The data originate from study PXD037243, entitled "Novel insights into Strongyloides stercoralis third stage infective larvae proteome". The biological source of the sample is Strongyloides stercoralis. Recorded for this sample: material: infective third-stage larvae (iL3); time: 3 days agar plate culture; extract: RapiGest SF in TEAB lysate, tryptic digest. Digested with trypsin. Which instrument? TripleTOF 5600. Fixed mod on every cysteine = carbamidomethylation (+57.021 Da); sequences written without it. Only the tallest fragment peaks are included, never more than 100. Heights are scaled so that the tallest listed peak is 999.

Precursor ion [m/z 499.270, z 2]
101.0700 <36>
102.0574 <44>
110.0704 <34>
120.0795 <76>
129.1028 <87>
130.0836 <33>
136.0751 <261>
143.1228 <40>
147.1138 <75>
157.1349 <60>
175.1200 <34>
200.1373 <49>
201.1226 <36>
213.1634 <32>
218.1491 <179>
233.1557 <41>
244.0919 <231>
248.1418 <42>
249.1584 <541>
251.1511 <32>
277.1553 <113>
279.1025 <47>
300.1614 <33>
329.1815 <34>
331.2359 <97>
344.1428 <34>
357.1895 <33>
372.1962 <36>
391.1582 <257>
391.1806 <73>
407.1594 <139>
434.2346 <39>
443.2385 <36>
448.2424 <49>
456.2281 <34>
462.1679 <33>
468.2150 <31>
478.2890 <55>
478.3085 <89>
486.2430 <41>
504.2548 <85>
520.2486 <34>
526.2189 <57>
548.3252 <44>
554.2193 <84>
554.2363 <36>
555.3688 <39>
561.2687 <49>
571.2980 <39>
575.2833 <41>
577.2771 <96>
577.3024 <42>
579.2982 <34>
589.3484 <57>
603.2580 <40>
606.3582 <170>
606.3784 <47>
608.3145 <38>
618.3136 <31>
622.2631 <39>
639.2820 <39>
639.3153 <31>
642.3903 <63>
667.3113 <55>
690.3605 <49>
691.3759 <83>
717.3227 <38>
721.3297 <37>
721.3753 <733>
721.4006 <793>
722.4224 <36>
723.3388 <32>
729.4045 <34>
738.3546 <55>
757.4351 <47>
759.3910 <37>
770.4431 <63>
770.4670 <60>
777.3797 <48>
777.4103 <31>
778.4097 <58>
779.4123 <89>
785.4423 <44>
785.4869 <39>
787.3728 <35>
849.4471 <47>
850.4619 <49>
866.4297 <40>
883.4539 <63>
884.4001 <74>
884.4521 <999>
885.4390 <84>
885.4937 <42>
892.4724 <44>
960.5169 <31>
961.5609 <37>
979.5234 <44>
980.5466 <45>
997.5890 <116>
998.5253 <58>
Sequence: IYDQFIAK (prob. 99%)
Elemental formula: C48H72N10O13; Intensity explained: 43%; From protein: Aldedh domain-containing protein (A0A0K0E5J6); Protein positions: 324-331; Measured neutral mass: 996.525 Da
Matched peaks: 147.1138 (y1 +K), 218.1491 (y2 +A), 331.2359 (y3 +I), 478.3085 (y4 +F), 606.3582 (y5 +Q), 721.3753 (y6 +D), 884.4521 (y7 +Y), 277.1553 (b2 +IY), 520.2486 (b4 +DQ), 667.3113 (b5 +F), 129.1028 (y1-H2O), 201.1226 (y2-NH3), 866.4297 (y7-H2O), 249.1584 (a2), 639.3153 (a5), 407.1594 (YDQ internal), 101.0700 (imm(Q)), 120.0795 (imm(F)), 136.0751 (imm(Y))